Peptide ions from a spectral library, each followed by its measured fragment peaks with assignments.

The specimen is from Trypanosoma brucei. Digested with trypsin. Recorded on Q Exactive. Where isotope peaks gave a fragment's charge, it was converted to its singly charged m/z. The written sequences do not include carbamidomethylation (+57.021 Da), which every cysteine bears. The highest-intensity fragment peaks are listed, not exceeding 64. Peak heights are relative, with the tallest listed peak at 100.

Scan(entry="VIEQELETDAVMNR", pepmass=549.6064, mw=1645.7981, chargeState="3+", msms=[(102.056, 26, "imm(E)"), (104.053, 8, "imm(M)"), (110.072, 8), (120.081, 100), (129.103, 47), (130.087, 16), (136.076, 26), (143.118, 34), (147.113, 11), (157.098, 14), (158.092, 9, "y1-NH3"), (159.077, 6), (171.113, 18), (173.129, 10), (175.119, 38, "y1"), (185.165, 40, "a2"), (187.144, 11), (197.129, 10), (201.124, 14), (207.113, 7), (211.145, 7), (213.160, 25, "b2"), (215.140, 12), (217.081, 9), (217.134, 10), (240.098, 14), (243.134, 12), (244.166, 7), (258.109, 11), (272.132, 7), (310.156, 22), (333.189, 26), (369.140, 10, "int. EQE-H2O"), (371.192, 6, "int. IEQ"), (387.150, 7, "int. EQE"), (420.203, 66, "y3"), (426.217, 6), (469.264, 17), (480.258, 44), (500.234, 7, "int. IEQE"), (506.312, 6), (519.272, 44, "y4"), (555.387, 25), (577.311, 95), (578.761, 7), (590.309, 45, "y5"), (599.306, 22, "b5"), (674.346, 7), (680.420, 15), (705.336, 30, "y6"), (714.359, 18), (773.414, 13), (806.384, 25, "y7"), (843.401, 15), (917.418, 11, "y8-H2O"), (935.428, 8, "y8"), (998.594, 13), (1159.549, 14, "y10-H2O"), (1160.556, 21), (1172.545, 7), (1273.636, 21), (1374.685, 16), (1644.002, 13), (1925.885, 9)])
Chance of being right: 0.99

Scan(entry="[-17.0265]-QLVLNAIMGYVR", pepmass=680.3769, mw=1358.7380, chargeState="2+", msms=[(101.072, 17, "imm(Q)"), (113.693, 13), (118.381, 14), (183.112, 17), (203.470, 15), (228.135, 29, "int. LN"), (239.096, 16), (249.017, 15), (260.934, 18), (324.192, 15, "b3"), (333.194, 30), (359.573, 15), (382.117, 17), (418.938, 16), (494.274, 26, "y4"), (589.308, 33), (622.357, 58, "b6"), (625.312, 100, "y5"), (645.309, 18), (738.389, 20, "y6"), (809.441, 51, "y7"), (923.475, 90, "y8"), (993.223, 19), (1202.960, 21)])
Chance of being right: 0.99

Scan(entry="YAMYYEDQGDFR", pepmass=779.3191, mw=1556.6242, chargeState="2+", msms=[(102.056, 9, "imm(E)"), (104.053, 33, "imm(M)"), (110.072, 9), (120.081, 13, "imm(F)"), (129.103, 20), (130.087, 5), (136.076, 100, "imm(Y)"), (141.102, 3), (147.113, 7), (157.134, 3), (169.097, 3), (171.149, 5), (173.129, 10), (175.119, 19, "y1"), (181.097, 4), (186.088, 4, "int. QG"), (201.088, 3), (201.123, 8), (207.113, 48, "a2"), (230.114, 3), (235.108, 78, "b2"), (247.109, 3), (253.094, 7), (265.118, 7, "int. YE-CO"), (267.116, 35, "int. MY-CO"), (293.112, 3, "int. YE"), (295.114, 10, "int. MY"), (299.139, 13, "int. YY-CO"), (310.159, 18), (313.684, 5), (321.128, 14), (322.188, 66, "y2"), (327.135, 6, "int. YY"), (353.148, 3), (362.211, 17), (366.149, 24, "b3"), (398.170, 4), (466.211, 5), (494.237, 10, "y4"), (501.216, 7), (504.703, 4), (537.250, 3), (555.261, 11), (577.310, 9), (589.138, 3), (605.268, 7, "y5-NH3"), (607.326, 3), (622.295, 42, "y5"), (626.362, 8), (687.816, 6), (690.967, 9), (723.423, 12), (724.403, 5), (737.322, 34, "y6"), (752.300, 4), (838.419, 5), (866.365, 47, "y7"), (933.452, 5), (1029.427, 93, "y8"), (1041.596, 5), (1192.491, 58, "y9"), (1258.717, 4), (1323.527, 15, "y10"), (2080.202, 17)])
Chance of being right: 0.99

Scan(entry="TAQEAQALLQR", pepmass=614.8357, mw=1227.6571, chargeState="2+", msms=[(101.072, 53, "imm(Q)"), (102.055, 7, "imm(E)"), (110.072, 12), (120.081, 6), (126.056, 10), (127.039, 10), (129.066, 5), (129.103, 45), (130.087, 8), (136.076, 27), (138.055, 17), (145.097, 45, "a2"), (147.113, 16), (159.077, 5), (168.066, 7), (173.093, 31, "b2"), (175.119, 34, "y1"), (183.077, 6), (190.054, 43), (200.104, 17, "int. AQ"), (204.087, 10), (213.087, 6), (229.118, 5), (230.114, 9, "int. QE-CO"), (230.150, 5), (240.098, 7, "int. QE-H2O"), (241.082, 12), (258.109, 19, "int. QE"), (283.142, 5, "b3-H2O"), (284.123, 6, "b3-NH3"), (286.152, 6, "y2-NH3"), (301.152, 15, "b3"), (303.178, 21, "y2"), (305.081, 22), (311.135, 5, "int. AQE-H2O"), (312.118, 9), (329.146, 19, "int. AQE"), (376.119, 6), (416.262, 37, "y3"), (430.194, 9, "b4"), (440.177, 8), (511.215, 10), (529.350, 30, "y4"), (585.288, 7), (600.385, 60, "y5"), (711.420, 11, "y6-NH3"), (728.443, 59, "y6"), (799.481, 100, "y7"), (817.436, 85), (825.920, 5), (910.512, 10, "y8-H2O"), (928.523, 83, "y8"), (945.528, 11), (947.518, 5), (1013.618, 7), (1021.554, 10), (1038.572, 62, "y9-H2O"), (1039.557, 18, "y9-NH3"), (1044.557, 9), (1046.578, 11), (1056.581, 32, "y9"), (1147.623, 9), (1218.653, 6), (1463.758, 8)])
Chance of being right: 0.99